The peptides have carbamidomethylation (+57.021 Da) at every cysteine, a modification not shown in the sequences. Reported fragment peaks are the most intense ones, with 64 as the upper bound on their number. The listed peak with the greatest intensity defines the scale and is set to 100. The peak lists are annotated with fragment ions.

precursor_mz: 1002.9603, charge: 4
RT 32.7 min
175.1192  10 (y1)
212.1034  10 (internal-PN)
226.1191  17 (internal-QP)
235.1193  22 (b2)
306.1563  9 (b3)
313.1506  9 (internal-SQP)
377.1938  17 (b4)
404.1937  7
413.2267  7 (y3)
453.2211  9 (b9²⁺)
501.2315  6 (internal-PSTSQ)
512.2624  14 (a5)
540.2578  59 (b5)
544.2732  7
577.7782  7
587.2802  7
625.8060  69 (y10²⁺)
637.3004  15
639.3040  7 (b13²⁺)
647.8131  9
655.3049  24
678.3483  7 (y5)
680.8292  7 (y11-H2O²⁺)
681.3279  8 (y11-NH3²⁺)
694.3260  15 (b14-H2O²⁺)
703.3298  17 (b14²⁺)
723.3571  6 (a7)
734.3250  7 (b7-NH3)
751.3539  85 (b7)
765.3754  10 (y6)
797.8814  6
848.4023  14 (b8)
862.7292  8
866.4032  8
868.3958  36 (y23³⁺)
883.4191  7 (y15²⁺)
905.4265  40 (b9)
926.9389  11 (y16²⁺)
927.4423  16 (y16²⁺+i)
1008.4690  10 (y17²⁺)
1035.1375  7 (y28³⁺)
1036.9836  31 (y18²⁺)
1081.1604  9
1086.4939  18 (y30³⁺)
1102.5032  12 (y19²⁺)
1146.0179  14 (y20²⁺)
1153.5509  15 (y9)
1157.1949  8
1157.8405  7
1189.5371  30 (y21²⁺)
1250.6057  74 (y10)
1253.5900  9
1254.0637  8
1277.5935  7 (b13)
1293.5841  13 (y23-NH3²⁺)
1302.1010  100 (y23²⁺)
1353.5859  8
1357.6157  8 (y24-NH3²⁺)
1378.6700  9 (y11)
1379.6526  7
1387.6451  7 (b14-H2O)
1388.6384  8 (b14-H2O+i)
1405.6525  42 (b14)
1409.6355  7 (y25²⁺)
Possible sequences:
1) PHAAYPNPGPSTSQPQSSMGYSATSQQPPQYSHQTHR isolated at M+1, 90%
Theoretical neutral mass: 4006.8041 Da
Taxon: Homo sapiens
Measured neutral mass: 4007.812 Da (M+1 peak)

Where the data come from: Organism: Homo sapiens. Fragmented by HCD.